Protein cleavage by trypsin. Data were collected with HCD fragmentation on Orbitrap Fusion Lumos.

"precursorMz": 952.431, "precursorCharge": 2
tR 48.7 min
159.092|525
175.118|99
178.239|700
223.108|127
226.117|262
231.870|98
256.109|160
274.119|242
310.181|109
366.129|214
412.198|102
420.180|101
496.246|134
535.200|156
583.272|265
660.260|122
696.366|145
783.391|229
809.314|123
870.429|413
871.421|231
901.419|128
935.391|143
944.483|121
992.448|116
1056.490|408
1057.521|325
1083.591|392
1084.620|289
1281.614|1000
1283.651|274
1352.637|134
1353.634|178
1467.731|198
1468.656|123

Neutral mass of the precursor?
Mass (neutral) 1902.847 Da, computed as (m/z − 1.00728) × 2.

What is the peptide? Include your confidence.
{"WSYDAPQWSSLSDAYK": 0.99}

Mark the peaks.
159.092,immonium W
226.117,internal PQ
256.109,b2-H2O
274.119,b2
310.181,y2
366.129,internal SYD
412.198,internal PQW
496.246,y4
583.272,y5
696.366,y6
783.391,y7
870.429,y8
1056.490,y9
1281.614,y11
1352.637,y12
1353.634,y12 isotope

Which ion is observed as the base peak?
Ion y11 is the peak at m/z 1281.614: the last 11 residues (PQWSSLSDAYK), charge 1+.

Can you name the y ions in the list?
y2, y4, y5, y6, y7, y8, y9, y11 and y12.

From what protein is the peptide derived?
Uncharacterized protein (I4F81_009234, A0ACC3C8V2, Pyropia yezoensis), residues 241 to 256.